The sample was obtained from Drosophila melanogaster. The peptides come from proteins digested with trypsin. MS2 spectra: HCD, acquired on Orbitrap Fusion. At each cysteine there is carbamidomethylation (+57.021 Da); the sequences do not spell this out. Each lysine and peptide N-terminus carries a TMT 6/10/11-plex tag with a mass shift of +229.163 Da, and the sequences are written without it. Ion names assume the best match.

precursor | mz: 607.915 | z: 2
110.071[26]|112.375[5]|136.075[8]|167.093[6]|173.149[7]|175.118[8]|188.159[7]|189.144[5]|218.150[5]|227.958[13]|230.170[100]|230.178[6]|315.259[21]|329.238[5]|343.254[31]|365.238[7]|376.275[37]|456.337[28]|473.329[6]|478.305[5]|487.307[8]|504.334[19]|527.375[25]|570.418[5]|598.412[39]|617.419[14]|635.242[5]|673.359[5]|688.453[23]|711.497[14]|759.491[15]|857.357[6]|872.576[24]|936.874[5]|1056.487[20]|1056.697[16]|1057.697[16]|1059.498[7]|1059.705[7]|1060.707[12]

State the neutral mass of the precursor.
1213.815 Da = 2 × (m/z − 1.00728).

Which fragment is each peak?
376.275 (y1 +K), 504.334 (y2 +Q), 617.419 (y3 +I), 688.453 (y4 +A), 759.491 (y5 +A), 872.576 (y6 +L), 343.254 (b1 +L), 456.337 (b2 +L), 527.375 (b3 +A), 598.412 (b4 +A), 711.497 (b5 +I), 487.307 (y2-NH3), 315.259 (a1), 570.418 (a4), 230.170 (whole tag)

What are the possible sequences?
1) LLAAIQK, probability 0.99